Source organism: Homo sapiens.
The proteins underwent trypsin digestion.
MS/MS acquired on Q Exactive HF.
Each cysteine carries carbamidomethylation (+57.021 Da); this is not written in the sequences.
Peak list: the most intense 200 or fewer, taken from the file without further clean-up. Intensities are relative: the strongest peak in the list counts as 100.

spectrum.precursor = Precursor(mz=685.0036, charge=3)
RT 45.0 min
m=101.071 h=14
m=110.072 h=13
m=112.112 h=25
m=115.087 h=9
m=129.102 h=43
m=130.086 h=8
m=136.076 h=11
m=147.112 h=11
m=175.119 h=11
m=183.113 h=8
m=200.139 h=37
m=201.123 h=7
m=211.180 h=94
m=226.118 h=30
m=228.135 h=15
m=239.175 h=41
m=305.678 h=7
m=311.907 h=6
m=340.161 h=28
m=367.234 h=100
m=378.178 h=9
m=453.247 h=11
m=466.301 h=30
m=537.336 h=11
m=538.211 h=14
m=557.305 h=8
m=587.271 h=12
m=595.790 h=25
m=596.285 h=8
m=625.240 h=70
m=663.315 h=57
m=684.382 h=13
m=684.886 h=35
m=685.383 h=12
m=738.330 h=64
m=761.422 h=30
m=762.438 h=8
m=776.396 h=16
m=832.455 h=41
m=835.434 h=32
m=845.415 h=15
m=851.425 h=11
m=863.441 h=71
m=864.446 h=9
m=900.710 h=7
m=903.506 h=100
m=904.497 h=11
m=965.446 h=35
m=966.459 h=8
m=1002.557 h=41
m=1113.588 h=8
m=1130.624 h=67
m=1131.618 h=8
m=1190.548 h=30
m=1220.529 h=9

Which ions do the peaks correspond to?
147.11 y1, 378.18 y3, 538.21 y4, 625.24 y5, 738.33 y6, 851.43 y7, 965.45 y8, 1190.55 y10, 595.79 y10(2+), 663.32 b6, 776.40 b7, 863.44 b8, 129.10 y1-H2O, 130.09 y1-NH3, 200.14 y2-H2O, 201.12 y2-NH3, 587.27 y10-NH3(2+), 845.42 b8-H2O, 835.43 a8, 340.16 internal PQN, 453.25 internal PQNL, 101.07 immonium Q, 136.08 immonium Y, 864.45 b8 isotope

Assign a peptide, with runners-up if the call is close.
#1 GRYTANLSPQNLISCCAK: very high

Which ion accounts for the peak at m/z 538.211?
At m/z 538.211: y4, corresponding to the last 4 residues (CCAK), charge 1+.

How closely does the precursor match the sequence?
Theory gives m/z 685.0033; the error is then +0.4 ppm.